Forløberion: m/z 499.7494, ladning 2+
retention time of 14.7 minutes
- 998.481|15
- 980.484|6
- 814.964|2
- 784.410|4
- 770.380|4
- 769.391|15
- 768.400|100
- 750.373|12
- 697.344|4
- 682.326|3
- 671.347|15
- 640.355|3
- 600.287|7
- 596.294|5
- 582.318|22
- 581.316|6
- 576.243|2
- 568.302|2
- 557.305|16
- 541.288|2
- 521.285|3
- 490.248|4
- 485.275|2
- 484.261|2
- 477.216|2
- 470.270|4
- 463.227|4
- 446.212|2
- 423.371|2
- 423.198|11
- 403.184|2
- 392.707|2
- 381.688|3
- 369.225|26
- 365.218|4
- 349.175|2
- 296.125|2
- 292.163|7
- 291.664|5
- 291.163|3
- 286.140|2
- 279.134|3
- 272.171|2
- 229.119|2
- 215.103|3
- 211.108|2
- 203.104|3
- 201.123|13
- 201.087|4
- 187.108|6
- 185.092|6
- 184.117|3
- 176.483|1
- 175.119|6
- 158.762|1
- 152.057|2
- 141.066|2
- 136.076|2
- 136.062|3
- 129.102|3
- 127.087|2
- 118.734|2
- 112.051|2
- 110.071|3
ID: ETPNSTPPR
Conf.: very high, 99%
Mods: none; Elemental formula: C41H67N13O16; Calculated monoisotopic mass: 997.4829 Da; Intensity explained: 42%; Bonds covered: 7 of 8; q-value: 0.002
Explained peaks:
175.12 → y(1)+
272.17 → y(2)+
369.23 → y(3)+
470.27 → y(4)+
557.31 → y(5)+
671.35 → y(6)+
768.40 → y(7)+
203.10 → a(2)+
286.14 → int(STP)

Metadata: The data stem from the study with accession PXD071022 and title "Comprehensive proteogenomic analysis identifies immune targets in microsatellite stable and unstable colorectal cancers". Organism of origin: Homo sapiens. Conditions of this sample: material: primary tumor tissue (colon); clinical group: colorectal adenocarcinoma; extract: HLA class I peptides (W6/32 immunoprecipitation). The peptides were analyzed without enzymatic digestion. Data were collected on Orbitrap Ascend.